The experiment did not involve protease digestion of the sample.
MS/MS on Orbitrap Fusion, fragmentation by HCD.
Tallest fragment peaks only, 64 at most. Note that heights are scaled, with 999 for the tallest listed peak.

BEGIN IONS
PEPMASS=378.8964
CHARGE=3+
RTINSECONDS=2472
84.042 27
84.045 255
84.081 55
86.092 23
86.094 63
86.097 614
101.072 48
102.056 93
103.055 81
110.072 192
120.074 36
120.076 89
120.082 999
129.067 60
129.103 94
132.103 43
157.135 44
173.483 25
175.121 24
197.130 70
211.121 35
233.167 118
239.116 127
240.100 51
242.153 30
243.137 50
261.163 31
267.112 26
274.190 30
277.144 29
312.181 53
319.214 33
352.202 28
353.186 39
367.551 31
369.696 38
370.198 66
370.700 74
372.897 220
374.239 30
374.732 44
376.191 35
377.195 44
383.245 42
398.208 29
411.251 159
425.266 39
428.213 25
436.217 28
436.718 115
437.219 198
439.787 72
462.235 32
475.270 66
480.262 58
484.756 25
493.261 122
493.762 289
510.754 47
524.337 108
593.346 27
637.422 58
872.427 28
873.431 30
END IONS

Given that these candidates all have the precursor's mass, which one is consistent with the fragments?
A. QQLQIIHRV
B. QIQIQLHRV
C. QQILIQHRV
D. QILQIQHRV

A

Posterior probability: 99%
Peak identities: Imm-Q-NH3 at 84.045, Imm-L/I at 86.097, a1 at 101.072, Imm-H at 110.072, b2-H2O at 239.116, b2-NH3 at 240.100, y2 at 274.190, y5++ at 319.214, b3-H2O at 352.202, b3-NH3 at 353.186, precursor-H2O+++ at 372.897, y6-NH3++ at 374.732, y6++ at 383.245, y3 at 411.251, y7++ at 439.787, b4-H2O at 480.262, y4 at 524.337, b5-H2O at 593.346, y5 at 637.422